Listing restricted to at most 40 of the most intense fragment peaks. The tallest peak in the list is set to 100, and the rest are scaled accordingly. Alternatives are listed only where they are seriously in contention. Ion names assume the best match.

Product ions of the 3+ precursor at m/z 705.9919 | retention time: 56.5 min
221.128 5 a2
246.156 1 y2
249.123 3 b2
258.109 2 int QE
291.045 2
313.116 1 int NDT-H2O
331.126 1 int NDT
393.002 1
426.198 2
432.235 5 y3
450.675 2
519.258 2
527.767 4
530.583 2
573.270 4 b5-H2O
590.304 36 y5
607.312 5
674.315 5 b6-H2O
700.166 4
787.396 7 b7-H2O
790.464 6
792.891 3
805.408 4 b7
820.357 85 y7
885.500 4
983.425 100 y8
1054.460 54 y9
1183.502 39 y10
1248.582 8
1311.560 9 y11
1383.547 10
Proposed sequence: TFINDTLQEAYDDGTWAR 0.99
Mass error: -0.3 ppm; Matched intensity: 87%; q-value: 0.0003

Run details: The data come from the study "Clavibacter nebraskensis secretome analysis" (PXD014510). Species sampled: Clavibacter nebraskensis NCPPB 2581. Experimental condition: material: bacterial secretome; strain: DOAB232 (weakly aggressive); medium: tomato xylem sap (non-host). Digestion: trypsin. Instrument: Q Exactive.